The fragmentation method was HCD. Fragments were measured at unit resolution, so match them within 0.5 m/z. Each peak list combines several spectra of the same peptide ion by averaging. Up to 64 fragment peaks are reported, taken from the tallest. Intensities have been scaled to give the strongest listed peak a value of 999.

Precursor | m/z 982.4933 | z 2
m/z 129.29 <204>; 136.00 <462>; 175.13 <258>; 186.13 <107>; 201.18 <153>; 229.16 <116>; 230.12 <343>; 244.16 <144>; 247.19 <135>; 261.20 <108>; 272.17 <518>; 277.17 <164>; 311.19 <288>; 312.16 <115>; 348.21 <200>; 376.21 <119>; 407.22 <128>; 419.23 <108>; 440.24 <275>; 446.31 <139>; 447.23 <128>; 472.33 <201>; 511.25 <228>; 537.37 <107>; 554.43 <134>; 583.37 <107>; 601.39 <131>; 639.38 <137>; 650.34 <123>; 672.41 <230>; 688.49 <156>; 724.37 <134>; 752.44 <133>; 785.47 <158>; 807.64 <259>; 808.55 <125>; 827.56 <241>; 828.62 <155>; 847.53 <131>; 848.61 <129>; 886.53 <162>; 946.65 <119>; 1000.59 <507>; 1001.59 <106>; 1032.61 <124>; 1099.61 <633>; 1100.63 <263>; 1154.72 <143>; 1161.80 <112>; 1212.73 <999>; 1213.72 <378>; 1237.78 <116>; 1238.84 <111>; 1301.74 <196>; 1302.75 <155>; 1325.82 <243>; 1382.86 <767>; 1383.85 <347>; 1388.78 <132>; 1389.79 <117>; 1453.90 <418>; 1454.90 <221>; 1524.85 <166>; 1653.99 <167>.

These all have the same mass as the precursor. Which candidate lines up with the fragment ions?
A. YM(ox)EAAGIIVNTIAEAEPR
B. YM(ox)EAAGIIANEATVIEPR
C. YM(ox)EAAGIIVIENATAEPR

A, that is, YM(ox)EAAGIIVNTIAEAEPR. Ion types: b and y; matched: 21 for A, 16 for B and 17 for C.

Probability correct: 0.99
Interpreted peaks: 175.13 is y1, 272.17 is y2, 311.19 is b2, 440.24 is b3, 472.33 is y4, 511.25 is b4, 583.37 is y5-H2O, 601.39 is y5, 639.38 is b6, 672.41 is y6, 724.37 is a7, 752.44 is b7, 785.47 is y7, 827.56 is y16 2+, 847.53 is b8-H2O, 886.53 is y8, 1000.59 is y9, 1001.59 is y9 isotope, 1099.61 is y10, 1100.63 is y10 isotope, 1212.73 is y11, 1213.72 is y11 isotope, 1325.82 is y12, 1382.86 is y13, 1383.85 is y13 isotope, 1453.90 is y14, 1454.90 is y14 isotope, 1524.85 is y15, 1653.99 is y16